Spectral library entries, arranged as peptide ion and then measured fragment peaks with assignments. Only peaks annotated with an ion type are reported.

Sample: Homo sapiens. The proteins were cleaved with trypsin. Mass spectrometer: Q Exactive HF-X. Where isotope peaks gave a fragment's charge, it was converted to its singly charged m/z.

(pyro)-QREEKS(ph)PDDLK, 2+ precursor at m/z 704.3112
242.187;59 y2-H2O
260.197;482 y2
268.141;78 b2
328.113;56 internal PDD
375.224;162 y3
517.208;57 b8++
569.292;87 y5-H2O
587.304;467 y5
654.322;413 b5
723.342;387 b6-H3PO4
935.420;245 b8-H3PO4
1050.450;999 b9-H3PO4
1148.426;302 b9
1163.533;514 b10-H3PO4
1261.509;41 b10
1407.613;823 precursor
Match confidence: firm, 99%

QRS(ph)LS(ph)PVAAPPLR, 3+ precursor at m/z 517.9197
211.143;13 internal PL
241.658;206 y4++
268.140;15 b2-NH3
277.176;18 y5++
285.168;20 b2
317.638;46 b5-H3PO4++
339.203;12 internal PVAA
354.187;17 b3-H3PO4
368.231;23 y3-NH3
385.256;174 y3
464.299;18 y4-H2O
465.283;141 y4-NH3
467.274;34 b4-H3PO4
482.309;730 y4
553.347;389 y5
624.384;999 y6
634.269;107 b5-H3PO4
723.454;97 y7
731.324;85 b6-H3PO4
820.508;78 y8
830.393;97 b7-H3PO4
901.432;79 b8-H3PO4
911.351;14 b7-NH3
982.382;12 b8-NH3
Match confidence: firm, 99%

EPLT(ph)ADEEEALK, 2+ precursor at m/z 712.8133
209.092;263 b2-H2O
231.096;36 internal EE-CO
241.083;46 internal EE-H2O
245.078;51 internal DE
259.093;58 internal EE
260.197;167 y2
331.234;128 y3
460.277;121 y4
494.241;63 y9-H3PO4++
589.325;102 y5
648.294;60 y11++
718.365;257 y6
833.390;932 y7
904.425;481 y8
987.465;999 y9-H3PO4
996.423;39 b9-H3PO4
1100.551;338 y10-H3PO4
1197.605;217 y11-H3PO4
Match confidence: firm, 99%